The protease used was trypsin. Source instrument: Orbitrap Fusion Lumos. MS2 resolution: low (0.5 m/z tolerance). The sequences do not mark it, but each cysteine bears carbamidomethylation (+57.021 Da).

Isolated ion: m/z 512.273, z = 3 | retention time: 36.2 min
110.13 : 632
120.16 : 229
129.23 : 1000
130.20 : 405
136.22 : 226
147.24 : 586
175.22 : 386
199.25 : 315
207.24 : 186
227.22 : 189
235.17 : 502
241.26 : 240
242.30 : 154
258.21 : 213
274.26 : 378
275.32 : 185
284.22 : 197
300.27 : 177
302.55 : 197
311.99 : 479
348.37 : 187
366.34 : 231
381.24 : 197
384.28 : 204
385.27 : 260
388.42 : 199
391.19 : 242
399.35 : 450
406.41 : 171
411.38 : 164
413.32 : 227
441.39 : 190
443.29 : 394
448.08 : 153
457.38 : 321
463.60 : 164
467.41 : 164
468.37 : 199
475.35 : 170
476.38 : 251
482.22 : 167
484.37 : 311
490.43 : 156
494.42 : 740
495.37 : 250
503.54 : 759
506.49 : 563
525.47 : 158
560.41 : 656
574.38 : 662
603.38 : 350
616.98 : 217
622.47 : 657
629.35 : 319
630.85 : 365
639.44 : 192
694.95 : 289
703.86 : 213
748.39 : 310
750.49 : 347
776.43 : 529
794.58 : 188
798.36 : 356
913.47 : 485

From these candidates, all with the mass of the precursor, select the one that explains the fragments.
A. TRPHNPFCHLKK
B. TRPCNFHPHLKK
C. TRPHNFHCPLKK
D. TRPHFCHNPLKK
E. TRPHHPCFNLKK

Option: B; peptide: TRPCNFHPHLKK.

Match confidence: high
Peaks accounted for:
- H immonium, 110.13
- F immonium, 120.16
- y(1), 147.24
- y(2), 275.32
- y(5)^2+, 311.99
- y(3), 388.42
- b(7)^2+, 457.38
- y(4), 525.47
- b(9)^2+, 574.38
- y(5), 622.47
- b(5), 629.35
- b(10)^2+, 630.85
- y(10)^2+, 639.44
- b(11)^2+, 694.95
- b(6), 776.43
- b(7), 913.47